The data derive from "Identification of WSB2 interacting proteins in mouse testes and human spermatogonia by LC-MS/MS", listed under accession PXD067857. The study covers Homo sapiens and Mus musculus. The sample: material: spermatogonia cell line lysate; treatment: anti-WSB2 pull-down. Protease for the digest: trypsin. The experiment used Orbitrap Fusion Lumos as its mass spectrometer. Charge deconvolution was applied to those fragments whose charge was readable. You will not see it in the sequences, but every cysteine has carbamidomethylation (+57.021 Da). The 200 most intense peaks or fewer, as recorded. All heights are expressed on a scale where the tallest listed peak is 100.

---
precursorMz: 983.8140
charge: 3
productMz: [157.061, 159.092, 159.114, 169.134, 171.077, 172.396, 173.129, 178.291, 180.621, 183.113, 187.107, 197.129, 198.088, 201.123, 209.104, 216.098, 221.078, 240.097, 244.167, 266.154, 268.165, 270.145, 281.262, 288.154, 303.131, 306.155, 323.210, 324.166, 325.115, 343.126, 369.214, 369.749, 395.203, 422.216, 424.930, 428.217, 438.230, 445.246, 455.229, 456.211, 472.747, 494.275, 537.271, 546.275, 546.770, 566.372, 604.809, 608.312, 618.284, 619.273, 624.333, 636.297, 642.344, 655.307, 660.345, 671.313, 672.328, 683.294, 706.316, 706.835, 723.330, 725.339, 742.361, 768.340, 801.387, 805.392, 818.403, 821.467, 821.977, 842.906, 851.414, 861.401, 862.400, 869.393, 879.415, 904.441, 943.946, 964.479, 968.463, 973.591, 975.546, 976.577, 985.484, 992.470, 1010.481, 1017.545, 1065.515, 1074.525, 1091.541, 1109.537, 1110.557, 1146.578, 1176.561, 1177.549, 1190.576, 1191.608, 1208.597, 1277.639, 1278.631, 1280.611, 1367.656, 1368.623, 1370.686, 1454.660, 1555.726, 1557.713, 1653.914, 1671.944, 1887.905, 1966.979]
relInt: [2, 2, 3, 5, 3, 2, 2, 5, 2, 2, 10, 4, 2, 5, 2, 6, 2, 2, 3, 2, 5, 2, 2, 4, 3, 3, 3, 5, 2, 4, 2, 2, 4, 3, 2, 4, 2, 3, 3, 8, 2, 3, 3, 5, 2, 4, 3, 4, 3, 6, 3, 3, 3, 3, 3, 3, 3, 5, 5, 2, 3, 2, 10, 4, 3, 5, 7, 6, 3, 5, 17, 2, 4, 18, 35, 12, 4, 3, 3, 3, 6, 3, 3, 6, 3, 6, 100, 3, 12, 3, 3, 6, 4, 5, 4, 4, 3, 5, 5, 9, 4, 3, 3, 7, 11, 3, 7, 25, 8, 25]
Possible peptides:
* QSSGLYSLSSVVSVTSSSQPVTCNVAHPA (firm)
PTMs: only the fixed ones
Formula: C124H201N35O46S
Calculated monoisotopic mass: 2948.4186 Da
Mass error: +0.5 ppm
Matched intensity: 50%
Backbone bonds with an ion: 20 of 28
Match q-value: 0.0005
Precursor neutral mass: 2948.420 Da
Termini: one end was not made by the enzyme
Residues the ladder does not order: Q1-S2, G4-Y6, L8-S10, S13-V14, S18-Q19, P28-A29
Interpreted peaks: int PV-CO at 169.134 | int SL-CO at 173.129 | int SL-H2O at 183.113 | y2 at 187.107 | int PV at 197.129 | b2-H2O at 198.088 | int SL at 201.123 | int AH at 209.104 | b2 at 216.098 | int SLS-H2O at 270.145 | int SLS at 288.154 | b3 at 303.131 | y3-H2O at 306.155 | y3 at 324.166 | b4-NH3 at 343.126 | y4 at 395.203 | int NVAH at 422.216 | b5-H2O at 455.229 | b5-NH3 at 456.211 | y5 at 494.275 | y6 at 608.312 | b6-H2O at 618.284 | b6-NH3 at 619.273 | b6 at 636.297 | int PVTCNV at 671.313 | b7-NH3 at 706.316 | b7 at 723.330 | y7 at 768.340 | b8-H2O at 818.403 | y17-H2O^2 at 862.400 | y8 at 869.393 | y9 at 968.463 | b10-H2O at 992.470 | b10 at 1010.481 | y10 at 1065.515 | b11-H2O at 1091.541 | b11 at 1109.537 | y11-NH3 at 1176.561 | b12-NH3 at 1191.608 | b12 at 1208.597 | b13-H2O at 1277.639 | b13-NH3 at 1278.631 | y12 at 1280.611 | y13 at 1367.656 | y14 at 1454.660 | y15 at 1555.726